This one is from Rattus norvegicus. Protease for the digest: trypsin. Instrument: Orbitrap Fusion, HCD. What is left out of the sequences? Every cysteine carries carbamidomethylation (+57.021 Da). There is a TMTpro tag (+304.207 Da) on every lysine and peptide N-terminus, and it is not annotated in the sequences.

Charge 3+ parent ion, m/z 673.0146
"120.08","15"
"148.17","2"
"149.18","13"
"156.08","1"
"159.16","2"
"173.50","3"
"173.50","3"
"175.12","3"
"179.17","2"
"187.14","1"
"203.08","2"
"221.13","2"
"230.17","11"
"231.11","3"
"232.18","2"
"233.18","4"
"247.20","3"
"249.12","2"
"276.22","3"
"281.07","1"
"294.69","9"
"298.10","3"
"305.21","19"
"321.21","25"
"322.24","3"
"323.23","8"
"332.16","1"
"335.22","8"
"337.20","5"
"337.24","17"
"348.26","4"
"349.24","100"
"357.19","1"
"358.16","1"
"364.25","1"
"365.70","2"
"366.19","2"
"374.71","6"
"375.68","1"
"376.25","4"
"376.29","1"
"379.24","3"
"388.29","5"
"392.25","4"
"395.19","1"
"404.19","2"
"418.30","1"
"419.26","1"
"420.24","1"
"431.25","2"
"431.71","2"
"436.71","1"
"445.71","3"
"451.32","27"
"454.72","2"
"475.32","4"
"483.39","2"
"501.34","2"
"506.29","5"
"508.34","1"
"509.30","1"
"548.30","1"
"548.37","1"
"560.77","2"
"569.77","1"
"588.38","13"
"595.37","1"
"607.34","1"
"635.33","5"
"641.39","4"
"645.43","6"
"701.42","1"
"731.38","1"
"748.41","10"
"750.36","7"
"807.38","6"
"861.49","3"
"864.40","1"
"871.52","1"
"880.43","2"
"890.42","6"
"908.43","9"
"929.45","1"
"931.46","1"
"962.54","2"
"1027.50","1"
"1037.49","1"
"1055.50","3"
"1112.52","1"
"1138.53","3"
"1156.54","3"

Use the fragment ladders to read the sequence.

Precursor (3+) at m/z 673.0146: neutral mass 2016.022 Da.

Reading the y ions from the C-terminus, with water plus a proton (19.018) as the start:
y1 451.32: +432.30 = K(+304.21)
y2 588.38: +137.06 = H
y3 748.41: +160.03 = C(+57.02)
y4 861.49: +113.08 = L/I
y5 962.54: +101.05 = T
How far from the last y ion to MH+? 1054.49 = a gap, not read here

Reading from the N-terminal end, the b series starts at a proton (1.007):
b1 392.25: +391.24 = S with the terminal +304.21
b2 506.29: +114.04 = N
b3 635.33: +129.04 = E
b4 750.36: +115.03 = D
b5 807.38: +57.02 = G
b6 908.43: +101.05 = T
b7 1055.50: +147.07 = F
b8 1156.54: +101.04 = T

SNEDGTFTICHK is the matched peptide, and its calculated mass is 2016.023 Da. Telling L from I takes more than these masses.

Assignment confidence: 0.99
Peak annotations: 451.32 y(1)+, 588.38 y(2)+, 294.69 y(2)++, 748.41 y(3)+, 374.71 y(3)++, 861.49 y(4)+, 431.25 y(4)++, 962.54 y(5)+, 392.25 b(1)+, 506.29 b(2)+, 635.33 b(3)+, 750.36 b(4)+, 807.38 b(5)+, 908.43 b(6)+, 1055.50 b(7)+, 1156.54 b(8)+, 731.38 y(3)-NH3+, 366.19 y(3)-NH3++, 890.42 b(6)-H2O+, 1037.49 b(7)-H2O+, 1138.53 b(8)-H2O+, 364.25 a(1)+, 607.34 a(3)+, 880.43 a(6)+, 1027.50 a(7)+, 120.08 Imm-F, 305.21 whole tag